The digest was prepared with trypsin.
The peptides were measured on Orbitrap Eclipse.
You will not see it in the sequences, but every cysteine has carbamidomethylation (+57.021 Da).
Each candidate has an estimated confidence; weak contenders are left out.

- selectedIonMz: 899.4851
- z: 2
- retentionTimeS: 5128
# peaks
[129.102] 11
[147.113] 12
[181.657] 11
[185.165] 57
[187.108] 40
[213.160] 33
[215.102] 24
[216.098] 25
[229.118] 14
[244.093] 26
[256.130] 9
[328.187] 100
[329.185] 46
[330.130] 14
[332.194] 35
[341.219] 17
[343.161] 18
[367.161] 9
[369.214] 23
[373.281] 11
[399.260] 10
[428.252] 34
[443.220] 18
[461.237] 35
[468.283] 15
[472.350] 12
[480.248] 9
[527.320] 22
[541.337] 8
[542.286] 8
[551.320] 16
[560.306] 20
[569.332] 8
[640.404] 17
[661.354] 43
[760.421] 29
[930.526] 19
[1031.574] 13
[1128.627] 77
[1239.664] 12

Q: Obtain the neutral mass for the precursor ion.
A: 1796.956 Da, the result of (m/z minus 1.00728) times 2.

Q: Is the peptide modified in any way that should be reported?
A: None to report.

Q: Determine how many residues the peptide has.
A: Residue count: 18.

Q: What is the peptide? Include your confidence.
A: VLDVDQPTGLVTVEGGAK, 99%

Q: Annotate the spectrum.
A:
129.102 y(1)-H2O
147.113 y(1)
185.165 a(2)
187.108 int(DV-CO)
213.160 b(2)
215.102 int(DV)
216.098 int(DQ-CO)
229.118 int(LD)
244.093 int(DQ)
256.130 int(PTG)
328.187 b(3)
330.130 int(DVD)
332.194 y(4)
343.161 int(VDQ)
369.214 int(PTGL)
428.252 y(9)-H2O²⁺
461.237 y(5)
468.283 int(PTGLV)
542.286 b(5)
560.306 y(6)
569.332 int(PTGLVT)
661.354 y(7)
760.421 y(8)
930.526 y(10)
1031.574 y(11)
1128.627 y(12)
1239.664 y(13)-NH3